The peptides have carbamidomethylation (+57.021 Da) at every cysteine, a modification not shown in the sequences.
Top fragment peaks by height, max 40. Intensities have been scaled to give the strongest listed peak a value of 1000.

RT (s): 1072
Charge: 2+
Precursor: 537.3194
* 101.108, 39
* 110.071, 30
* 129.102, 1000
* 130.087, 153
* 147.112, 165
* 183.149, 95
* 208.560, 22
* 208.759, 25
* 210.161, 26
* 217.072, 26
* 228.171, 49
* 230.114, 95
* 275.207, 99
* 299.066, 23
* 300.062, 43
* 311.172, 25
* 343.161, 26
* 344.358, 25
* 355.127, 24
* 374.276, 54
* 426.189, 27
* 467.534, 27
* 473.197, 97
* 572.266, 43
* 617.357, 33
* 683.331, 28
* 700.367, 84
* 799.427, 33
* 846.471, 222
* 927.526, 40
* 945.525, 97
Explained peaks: 101.108 a1 | 129.102 y1-H2O | 130.087 y1-NH3 | 147.112 y1 | 210.161 b2-H2O | 228.171 b2 | 230.114 internal TQ | 275.207 y2 | 343.161 internal QDV | 374.276 y3 | 473.197 internal TQQD | 617.357 y5 | 683.331 b6-NH3 | 700.367 b6 | 799.427 b7 | 846.471 y7 | 927.526 b8 | 945.525 y8
Suggested sequence: KVTQQDVKK [0.99]
Modified residues: none
Molecular formula: C46H84N14O15
Calculated monoisotopic mass: 1072.6241 Da
Mass error: +0.2 ppm
Backbone bonds with an ion: 6 of 8
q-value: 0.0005
Protein match: Radixin (RDX, P35241)
Position in protein: 64-72
Organism: Homo sapiens

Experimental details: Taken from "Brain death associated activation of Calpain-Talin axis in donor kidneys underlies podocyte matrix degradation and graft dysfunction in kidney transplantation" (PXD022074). Taxon: Homo sapiens. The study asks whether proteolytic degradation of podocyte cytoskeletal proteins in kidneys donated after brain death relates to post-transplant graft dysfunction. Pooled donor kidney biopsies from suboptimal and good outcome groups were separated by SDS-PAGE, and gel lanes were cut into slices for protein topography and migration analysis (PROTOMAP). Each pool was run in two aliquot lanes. Experimental condition: run type: fraction series; material: kidney cortex biopsy, pooled; fraction: gel slice 10. Proteolysis was carried out with trypsin. Source instrument: Q Exactive HF.